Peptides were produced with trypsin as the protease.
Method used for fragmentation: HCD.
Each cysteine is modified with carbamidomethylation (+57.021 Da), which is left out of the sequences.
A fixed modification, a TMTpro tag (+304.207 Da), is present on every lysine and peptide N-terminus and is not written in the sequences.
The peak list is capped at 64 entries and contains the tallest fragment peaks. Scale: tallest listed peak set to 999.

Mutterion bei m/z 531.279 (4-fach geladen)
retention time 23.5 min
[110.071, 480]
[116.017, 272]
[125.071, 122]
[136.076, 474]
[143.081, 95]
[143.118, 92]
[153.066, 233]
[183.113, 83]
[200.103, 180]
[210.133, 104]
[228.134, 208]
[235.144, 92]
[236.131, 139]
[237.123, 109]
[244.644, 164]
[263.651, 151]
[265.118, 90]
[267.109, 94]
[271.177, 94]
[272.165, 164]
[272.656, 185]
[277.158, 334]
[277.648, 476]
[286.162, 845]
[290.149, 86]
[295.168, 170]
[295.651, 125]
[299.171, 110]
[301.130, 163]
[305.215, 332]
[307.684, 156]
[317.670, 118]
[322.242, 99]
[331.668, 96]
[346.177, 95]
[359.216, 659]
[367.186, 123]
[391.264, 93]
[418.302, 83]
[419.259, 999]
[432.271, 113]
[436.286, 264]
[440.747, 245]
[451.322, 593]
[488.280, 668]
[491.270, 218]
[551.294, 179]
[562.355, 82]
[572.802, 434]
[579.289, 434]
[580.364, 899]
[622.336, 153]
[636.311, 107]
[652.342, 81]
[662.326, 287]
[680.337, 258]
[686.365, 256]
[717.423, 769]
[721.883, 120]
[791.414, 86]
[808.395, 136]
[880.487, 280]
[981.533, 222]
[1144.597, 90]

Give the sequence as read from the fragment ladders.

The precursor ion at m/z 531.279 carries charge 4+, so its neutral mass is 2121.087 Da.

The y ladder begins at 19.018 (water plus a proton) and is read from the C-terminus:
y1 451.322: +432.304 = K(+304.21)
y2 580.364: +129.042 = E
y3 717.423: +137.059 = H
y4 880.487: +163.064 = Y
y5 981.533: +101.046 = T
y6 1144.597: +163.064 = Y
Last y -> MH+ (whole peptide): 977.50 = a gap of unknown composition

b series | from N-terminus | start H+ (1.007):
b1 419.259: +418.252 = N with the terminal +304.21
b2 579.289: +160.030 = C(+57.02)
b3 680.337: +101.048 = T
b ion 808.395: +128.058 = a gap that fits Q, or A + G (order open)

Joining the ladders at b 808.395 and y 1144.597: 170.11 = a gap that fits A + V, or G + L/I (order open)

Sequence with mass gaps: NCT<gap 128.058><gap 170.11>YTYHEK.

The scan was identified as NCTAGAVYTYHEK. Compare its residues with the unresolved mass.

Gap 128.058 -> AG (128.059)
Gap 170.11 -> AV (170.106)
The peptide's calculated mass is 2121.081 Da.

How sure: 0.99
Annotated peaks: y1 (451.32), y2 (580.36), y3 (717.42), y3(2+) (359.22), y4 (880.49), y4(2+) (440.75), y5 (981.53), y5(2+) (491.27), y6 (1144.60), y6(2+) (572.80), y7(2+) (622.34), y9(2+) (686.37), y10(2+) (721.88), b1 (419.26), b2 (579.29), b3 (680.34), b5 (808.40), y2-H2O (562.36), b3-H2O (662.33), a1 (391.26), a2 (551.29), a3 (652.34), internal-AGA (200.10), internal-GAV (228.13), internal-YT-CO (237.12), internal-YT (265.12), internal-HE (267.11), internal-AGAV (299.17), internal-YH (301.13), imm(H) (110.07), imm(Y) (136.08), whole tag (305.22)